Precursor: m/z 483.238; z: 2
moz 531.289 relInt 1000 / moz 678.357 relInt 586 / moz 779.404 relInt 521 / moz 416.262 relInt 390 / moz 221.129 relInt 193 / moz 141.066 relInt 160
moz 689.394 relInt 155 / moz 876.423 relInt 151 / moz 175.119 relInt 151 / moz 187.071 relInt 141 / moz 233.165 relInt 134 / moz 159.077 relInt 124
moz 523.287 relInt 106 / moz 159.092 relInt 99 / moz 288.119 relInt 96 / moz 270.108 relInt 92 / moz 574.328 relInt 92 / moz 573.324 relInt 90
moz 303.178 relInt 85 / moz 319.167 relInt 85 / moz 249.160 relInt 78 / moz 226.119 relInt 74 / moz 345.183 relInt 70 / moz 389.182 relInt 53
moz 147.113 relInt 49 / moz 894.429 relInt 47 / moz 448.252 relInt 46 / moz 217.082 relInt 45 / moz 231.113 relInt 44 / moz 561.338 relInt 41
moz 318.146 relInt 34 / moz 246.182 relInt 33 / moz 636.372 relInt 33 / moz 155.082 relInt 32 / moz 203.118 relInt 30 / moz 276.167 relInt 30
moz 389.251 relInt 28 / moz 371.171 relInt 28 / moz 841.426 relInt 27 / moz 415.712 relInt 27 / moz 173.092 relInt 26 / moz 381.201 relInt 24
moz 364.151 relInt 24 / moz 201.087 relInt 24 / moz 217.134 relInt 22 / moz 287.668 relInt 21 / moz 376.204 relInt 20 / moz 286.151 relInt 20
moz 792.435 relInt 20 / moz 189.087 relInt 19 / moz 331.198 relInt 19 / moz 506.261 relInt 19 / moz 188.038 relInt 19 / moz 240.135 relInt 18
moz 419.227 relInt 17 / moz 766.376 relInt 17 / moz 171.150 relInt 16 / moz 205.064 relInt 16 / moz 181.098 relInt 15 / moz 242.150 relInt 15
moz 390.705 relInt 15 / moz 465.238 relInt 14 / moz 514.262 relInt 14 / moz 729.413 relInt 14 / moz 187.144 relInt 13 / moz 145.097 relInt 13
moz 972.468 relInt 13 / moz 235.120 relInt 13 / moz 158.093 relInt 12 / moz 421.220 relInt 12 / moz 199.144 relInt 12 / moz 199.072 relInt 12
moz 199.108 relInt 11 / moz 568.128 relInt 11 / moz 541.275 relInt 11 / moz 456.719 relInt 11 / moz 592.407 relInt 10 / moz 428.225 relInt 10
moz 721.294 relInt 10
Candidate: ADTFDLQR
How sure: near certain, 99%
Elemental formula: C41H64N12O15
Cleavages seen: 7 of 7
Protein: Dolichyl-diphosphooligosaccharide--protein glycosyltransferase subunit TUSC3 (Tusc3, Q8BTV1)
Location: 163-170
Species: Mus musculus
Fragment matches: y1 (175.119) | y2 (303.178) | y3 (416.262) | y4 (531.289) | y5 (678.357) | y6 (779.404) | y7 (894.429) | b2 (187.071) | b3 (288.119) | y1-NH3 (158.093) | y2-NH3 (286.151) | y4-NH3 (514.262) | y6-H2O++ (381.201) | y7-H2O (876.423) | b3-H2O (270.108) | a2 (159.077) | internal DT-CO (189.087) | internal DT-H2O (199.072) | internal DT (217.082) | internal LQ (242.150) | internal DTF (364.151)

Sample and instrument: The biological source of the sample is Mus musculus. Proteins were cut into peptides with trypsin. These spectra were measured on Q Exactive HF. Multiply charged fragments may be listed at their singly charged m/z, since the data were charge-deconvoluted.